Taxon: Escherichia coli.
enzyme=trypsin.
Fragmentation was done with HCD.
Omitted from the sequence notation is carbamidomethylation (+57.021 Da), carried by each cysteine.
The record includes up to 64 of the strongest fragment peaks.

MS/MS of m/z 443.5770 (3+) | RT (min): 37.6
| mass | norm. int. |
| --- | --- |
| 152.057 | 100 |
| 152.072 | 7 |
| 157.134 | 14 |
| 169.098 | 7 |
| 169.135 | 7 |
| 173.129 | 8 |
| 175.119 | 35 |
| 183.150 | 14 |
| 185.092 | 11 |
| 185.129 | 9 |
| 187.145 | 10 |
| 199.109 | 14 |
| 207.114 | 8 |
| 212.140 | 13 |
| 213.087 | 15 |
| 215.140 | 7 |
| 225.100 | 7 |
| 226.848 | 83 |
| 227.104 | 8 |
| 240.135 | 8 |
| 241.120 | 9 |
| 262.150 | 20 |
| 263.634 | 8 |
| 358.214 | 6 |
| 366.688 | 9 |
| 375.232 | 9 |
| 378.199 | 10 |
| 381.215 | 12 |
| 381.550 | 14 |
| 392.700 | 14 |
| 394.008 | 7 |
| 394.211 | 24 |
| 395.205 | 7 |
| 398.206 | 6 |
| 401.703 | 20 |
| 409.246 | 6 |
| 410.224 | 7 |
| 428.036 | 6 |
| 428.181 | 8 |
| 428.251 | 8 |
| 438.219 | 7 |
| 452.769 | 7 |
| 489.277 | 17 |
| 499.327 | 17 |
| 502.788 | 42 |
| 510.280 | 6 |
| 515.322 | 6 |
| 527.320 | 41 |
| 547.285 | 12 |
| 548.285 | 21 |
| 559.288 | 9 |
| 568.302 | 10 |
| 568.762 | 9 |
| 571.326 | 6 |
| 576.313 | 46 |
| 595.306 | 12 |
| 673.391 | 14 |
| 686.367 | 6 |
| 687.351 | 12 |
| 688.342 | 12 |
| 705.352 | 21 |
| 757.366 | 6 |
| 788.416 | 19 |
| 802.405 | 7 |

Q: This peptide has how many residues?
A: It contains 12 residues.

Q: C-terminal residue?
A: It is arginine (R).

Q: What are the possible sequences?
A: {"KIEGVPESNISR": "99%"}

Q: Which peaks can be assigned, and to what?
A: 175.119 = y1 +R, 262.150 = y2 +S, 375.232 = y3 +I, 489.277 = y4 +N, 576.313 = y5 +S, 705.352 = y6 +E, 802.405 = y7 +P, 401.703 = y7++, 428.251 = b4, 527.320 = b5 +V, 358.214 = y3-NH3, 559.288 = y5-NH3, 687.351 = y6-H2O, 392.700 = y7-H2O++, 499.327 = a5

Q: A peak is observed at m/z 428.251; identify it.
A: m/z 428.251 corresponds to b4, i.e. the first 4 residues (KIEG), charge 1+.

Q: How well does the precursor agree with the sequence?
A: The theoretical value, m/z 443.5771, yields a relative error of -0.3 ppm.

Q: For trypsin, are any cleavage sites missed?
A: The enzyme failed to cut after K1, giving a count of 1.

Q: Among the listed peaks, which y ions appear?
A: y1, y2, y3, y4, y5, y6 and y7.